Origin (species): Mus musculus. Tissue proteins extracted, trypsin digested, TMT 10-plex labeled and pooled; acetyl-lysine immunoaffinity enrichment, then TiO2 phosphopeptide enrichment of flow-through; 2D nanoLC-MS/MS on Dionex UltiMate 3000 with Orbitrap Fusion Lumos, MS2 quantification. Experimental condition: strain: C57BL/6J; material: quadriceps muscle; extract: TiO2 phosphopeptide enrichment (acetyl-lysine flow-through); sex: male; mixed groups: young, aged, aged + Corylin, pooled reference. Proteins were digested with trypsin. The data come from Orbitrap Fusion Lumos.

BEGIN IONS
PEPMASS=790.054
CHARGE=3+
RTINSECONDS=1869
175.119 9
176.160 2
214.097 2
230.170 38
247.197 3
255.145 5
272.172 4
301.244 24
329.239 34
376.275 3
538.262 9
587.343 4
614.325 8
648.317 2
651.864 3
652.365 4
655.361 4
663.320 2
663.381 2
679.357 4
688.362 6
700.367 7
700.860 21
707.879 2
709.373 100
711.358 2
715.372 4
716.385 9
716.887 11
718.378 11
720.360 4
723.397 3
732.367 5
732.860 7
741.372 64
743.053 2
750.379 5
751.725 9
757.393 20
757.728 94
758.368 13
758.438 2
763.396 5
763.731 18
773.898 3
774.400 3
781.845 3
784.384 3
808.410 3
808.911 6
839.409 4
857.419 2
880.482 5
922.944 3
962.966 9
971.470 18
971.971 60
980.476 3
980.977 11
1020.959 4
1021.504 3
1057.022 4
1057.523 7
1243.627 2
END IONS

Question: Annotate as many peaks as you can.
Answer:
* 175.119 = y1
* 272.172 = y2
* 614.325 = y6
* 715.372 = y7
* 587.343 = y9^2
* 651.864 = y10^2
* 716.385 = y11^2
* 773.898 = y12^2
* 329.239 = b1
* 655.361 = b5
* 255.145 = y2-17
* 808.410 = y13-98^2
* 922.944 = y16-98^2
* 971.470 = y17-98^2
* 839.409 = b7-98
* 301.244 = a1
* 757.393 = prec-98^3
* 230.170 = cleaved tag
* 652.365 = y10^2 iso1
* 716.887 = y11^2 iso1
* 774.400 = y12^2 iso1

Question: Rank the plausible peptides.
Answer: [TMT6plex]-VPGGDS[Phospho]DEETK[TMT6plex]TPSASPR
P(correct): 0.99

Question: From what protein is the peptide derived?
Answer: Obscurin (Obscn, A2AAJ9), residues 6507 to 6524.